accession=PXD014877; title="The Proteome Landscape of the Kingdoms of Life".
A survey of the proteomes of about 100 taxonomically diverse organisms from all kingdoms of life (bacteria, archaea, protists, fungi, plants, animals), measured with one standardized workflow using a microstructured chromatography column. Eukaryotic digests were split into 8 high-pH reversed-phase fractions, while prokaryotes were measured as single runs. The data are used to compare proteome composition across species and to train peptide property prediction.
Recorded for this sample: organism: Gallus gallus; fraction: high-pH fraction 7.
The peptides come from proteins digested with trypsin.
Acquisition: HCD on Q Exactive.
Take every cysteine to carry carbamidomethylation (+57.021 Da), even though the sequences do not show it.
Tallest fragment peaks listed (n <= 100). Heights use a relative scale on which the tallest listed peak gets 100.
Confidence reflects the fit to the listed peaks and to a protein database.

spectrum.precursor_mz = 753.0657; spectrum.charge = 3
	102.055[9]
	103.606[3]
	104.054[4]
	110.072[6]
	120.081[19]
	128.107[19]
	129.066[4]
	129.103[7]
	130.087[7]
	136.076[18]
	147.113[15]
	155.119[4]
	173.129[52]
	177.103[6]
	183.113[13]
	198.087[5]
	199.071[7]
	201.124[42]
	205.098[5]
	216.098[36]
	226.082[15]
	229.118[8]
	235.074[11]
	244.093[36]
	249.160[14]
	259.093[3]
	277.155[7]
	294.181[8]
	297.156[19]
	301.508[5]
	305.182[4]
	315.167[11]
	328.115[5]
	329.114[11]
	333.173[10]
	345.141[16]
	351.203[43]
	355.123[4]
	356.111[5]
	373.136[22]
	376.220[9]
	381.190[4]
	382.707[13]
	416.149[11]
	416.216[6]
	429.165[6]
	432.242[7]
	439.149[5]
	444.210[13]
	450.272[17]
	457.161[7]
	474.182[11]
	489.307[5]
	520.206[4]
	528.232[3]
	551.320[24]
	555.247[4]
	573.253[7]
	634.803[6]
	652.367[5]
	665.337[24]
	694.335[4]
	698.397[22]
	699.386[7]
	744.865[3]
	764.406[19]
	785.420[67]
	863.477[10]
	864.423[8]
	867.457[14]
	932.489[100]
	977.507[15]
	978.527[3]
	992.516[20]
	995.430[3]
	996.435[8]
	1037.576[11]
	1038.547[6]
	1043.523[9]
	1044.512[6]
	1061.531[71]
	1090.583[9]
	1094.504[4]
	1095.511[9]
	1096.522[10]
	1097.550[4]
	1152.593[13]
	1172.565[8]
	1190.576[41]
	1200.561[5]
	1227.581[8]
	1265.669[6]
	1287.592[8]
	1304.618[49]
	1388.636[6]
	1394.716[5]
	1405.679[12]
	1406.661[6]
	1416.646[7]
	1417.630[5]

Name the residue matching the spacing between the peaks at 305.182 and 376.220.
Gap 71.038: alanine (A), residue mass 71.037.

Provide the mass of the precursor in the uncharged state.
2256.175 Da, calculated as (m/z − 1.00728) × 3.

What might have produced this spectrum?
HTLGQQVVEIDGLNTYIAGTK
Match probability: 99%
Competing matches: none

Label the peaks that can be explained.
  932.489 b17-H2O²⁺
  665.337 b6
  992.516 b9
  764.406 b7
  136.076 imm Y
  147.113 y1
  867.457 y8
  382.707 b7²⁺
  1152.593 y11
  1037.576 y10
  333.173 b6²⁺
  863.477 b8
  376.220 y4
  102.055 imm E
  130.087 y1-NH3
  129.103 y1-H2O
  432.242 b8²⁺
  1265.669 y12
  110.072 imm H
  489.307 y5
  1394.716 y13
  652.367 y6
  305.182 y3
Looks chimeric with: VTNEEFSFTVGFK [z=2] - b2 201.124, y2 294.181, b3 315.167, y3 351.203, b4 444.210, y4 450.272, y5 551.320, b5 573.253, y7 785.420, y9 1061.531, y10 1190.576, y11 1304.618